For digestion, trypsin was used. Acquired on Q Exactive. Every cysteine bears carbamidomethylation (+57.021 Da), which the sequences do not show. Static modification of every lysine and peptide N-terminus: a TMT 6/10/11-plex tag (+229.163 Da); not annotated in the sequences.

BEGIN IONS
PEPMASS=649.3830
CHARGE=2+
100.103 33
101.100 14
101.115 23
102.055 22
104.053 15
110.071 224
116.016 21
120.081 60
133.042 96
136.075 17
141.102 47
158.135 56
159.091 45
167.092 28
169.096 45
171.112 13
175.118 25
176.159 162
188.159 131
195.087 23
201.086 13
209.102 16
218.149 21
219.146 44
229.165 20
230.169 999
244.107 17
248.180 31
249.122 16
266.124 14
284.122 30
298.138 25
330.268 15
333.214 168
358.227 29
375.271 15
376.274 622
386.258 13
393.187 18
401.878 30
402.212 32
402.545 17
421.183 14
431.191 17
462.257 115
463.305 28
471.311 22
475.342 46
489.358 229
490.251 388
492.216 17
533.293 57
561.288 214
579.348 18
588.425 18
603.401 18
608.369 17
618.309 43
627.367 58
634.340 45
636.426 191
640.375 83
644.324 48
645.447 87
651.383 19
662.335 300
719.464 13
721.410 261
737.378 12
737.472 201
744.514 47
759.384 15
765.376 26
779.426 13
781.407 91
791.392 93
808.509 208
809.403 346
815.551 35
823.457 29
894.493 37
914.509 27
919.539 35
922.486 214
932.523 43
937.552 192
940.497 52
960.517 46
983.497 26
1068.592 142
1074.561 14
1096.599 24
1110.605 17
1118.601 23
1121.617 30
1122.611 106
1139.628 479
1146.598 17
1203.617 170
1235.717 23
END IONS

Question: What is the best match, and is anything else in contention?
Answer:
1) MEATFIK [0.99]

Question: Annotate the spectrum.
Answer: whole tag 230.169 | y1 376.274 | b2 490.251 | b5 809.403 | b4 662.335 | y2 489.358 | b6 922.486 | b3 561.288 | y5 808.509 | y4 737.472 | y6 937.552 | y3 636.426 | a1 333.214 | a2 462.257 | b5-H2O 791.392 | a5 781.407 | precursor-H2O++ 640.375 | F immonium 120.081 | a3 533.293 | b4-H2O 644.324 | a4 634.340 | a6 894.493 | y6-H2O 919.539 | E immonium 102.055 | int TF 249.122 | M immonium 104.053 | y4-H2O 719.464 | int EA 201.086

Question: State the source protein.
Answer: Adenylate kinase 7 (NEMVEDRAFT_v1g170937, A7SIC3), residues 320 to 326.